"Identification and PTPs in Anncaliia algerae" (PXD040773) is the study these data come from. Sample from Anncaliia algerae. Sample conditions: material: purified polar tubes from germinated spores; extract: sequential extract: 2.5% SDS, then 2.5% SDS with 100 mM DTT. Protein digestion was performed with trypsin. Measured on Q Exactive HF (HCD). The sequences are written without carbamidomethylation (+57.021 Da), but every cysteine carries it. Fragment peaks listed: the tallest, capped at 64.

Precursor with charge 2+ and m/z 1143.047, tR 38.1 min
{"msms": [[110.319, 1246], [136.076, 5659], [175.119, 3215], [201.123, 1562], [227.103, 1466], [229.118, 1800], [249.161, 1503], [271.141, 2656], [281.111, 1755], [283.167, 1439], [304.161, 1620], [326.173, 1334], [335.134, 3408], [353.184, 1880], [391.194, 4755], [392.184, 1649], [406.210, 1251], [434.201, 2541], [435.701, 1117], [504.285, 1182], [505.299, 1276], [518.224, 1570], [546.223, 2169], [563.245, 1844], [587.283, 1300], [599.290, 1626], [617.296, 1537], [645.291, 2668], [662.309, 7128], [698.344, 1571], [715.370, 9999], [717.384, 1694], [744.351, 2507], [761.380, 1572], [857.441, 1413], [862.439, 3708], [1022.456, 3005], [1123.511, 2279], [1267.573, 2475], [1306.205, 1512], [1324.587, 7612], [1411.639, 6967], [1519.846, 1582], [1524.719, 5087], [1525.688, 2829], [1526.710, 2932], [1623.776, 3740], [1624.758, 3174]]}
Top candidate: DLYGNVVLSGGSTCFPNLSER
Chance of being right: 99%
Modified residues: only the fixed ones | Elemental formula: C98H153N27O34S | Monoisotopic mass: 2284.0794 Da | Matched intensity: 74% | Protein: Actin-2 (H312_02253, A0A059F032) | Protein's organism: Anncaliia algerae | Measured neutral mass: 2284.079 Da
Fragment assignments: 715.370 y6; 1324.587 y12; 662.309 b6; 1411.639 y13; 136.076 imm Y; 1524.719 y14; 391.194 y3; 1623.776 y15; 862.439 y7; 335.134 int YGN; 175.119 y1; 1022.456 y8; 645.291 b6-NH3; 271.141 int GNV; 434.201 int YGNV; 744.351 b7-NH3; 1267.573 y11; 1123.511 y9; 546.223 b5-NH3; 563.245 b5; 229.118 b2; 392.184 b3; 304.161 y2; 761.380 b7; 698.344 y6-NH3; 201.123 a2; 857.441 b8-NH3; 504.285 y4